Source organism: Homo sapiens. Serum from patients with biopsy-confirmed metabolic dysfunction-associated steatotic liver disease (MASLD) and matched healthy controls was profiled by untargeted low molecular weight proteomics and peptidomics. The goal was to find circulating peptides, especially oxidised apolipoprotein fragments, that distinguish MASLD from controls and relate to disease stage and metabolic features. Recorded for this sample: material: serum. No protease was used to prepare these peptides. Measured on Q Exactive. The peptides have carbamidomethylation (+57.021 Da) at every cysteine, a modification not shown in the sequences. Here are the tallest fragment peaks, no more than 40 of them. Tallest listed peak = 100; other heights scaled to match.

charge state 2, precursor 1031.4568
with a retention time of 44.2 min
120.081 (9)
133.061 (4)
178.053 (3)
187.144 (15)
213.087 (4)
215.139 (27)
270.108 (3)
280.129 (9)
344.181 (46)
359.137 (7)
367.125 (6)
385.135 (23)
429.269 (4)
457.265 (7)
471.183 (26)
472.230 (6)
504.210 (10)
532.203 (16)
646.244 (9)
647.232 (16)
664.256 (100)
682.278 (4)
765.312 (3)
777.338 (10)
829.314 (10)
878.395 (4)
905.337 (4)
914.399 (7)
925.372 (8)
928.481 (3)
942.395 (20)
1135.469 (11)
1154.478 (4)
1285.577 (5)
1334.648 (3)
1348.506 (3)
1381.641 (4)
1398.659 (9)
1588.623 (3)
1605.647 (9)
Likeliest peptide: TLEIPGNSDPNM(+15.99)IPDGDFN
Estimated confidence: fairly high
Molecular formula: C87H132N22O34S | Intensity explained: 80% | Bonds covered: 8 of 18 | Measured neutral mass: 2060.899 Da
Peak identities:
120.081 (9) <imm. F>
133.061 (4) <y1>
178.053 (3) <?>
187.144 (15) <a2>
213.087 (4) <int(DP)>
215.139 (27) <b2>
270.108 (3) <int(PDG)>
280.129 (9) <y2>
344.181 (46) <b3>
359.137 (7) <int(PNM(+15.99))>
367.125 (6) <?>
385.135 (23) <int(PDGD)>
429.269 (4) <a4>
457.265 (7) <b4>
471.183 (26) <int(PGNSD)>
472.230 (6) <?>
504.210 (10) <?>
532.203 (16) <int(PDGDF)>
646.244 (9) <y6-18>
647.232 (16) <y6-17>
664.256 (100) <y6>
682.278 (4) <?>
765.312 (3) <?>
777.338 (10) <y7>
829.314 (10) <?>
878.395 (4) <?>
905.337 (4) <?>
914.399 (7) <?>
925.372 (8) <?>
928.481 (3) <?>
942.395 (20) <?>
1135.469 (11) <y10>
1154.478 (4) <?>
1285.577 (5) <b12>
1334.648 (3) <?>
1348.506 (3) <?>
1381.641 (4) <b13-17>
1398.659 (9) <b13>
1588.623 (3) <y15-17>
1605.647 (9) <y15>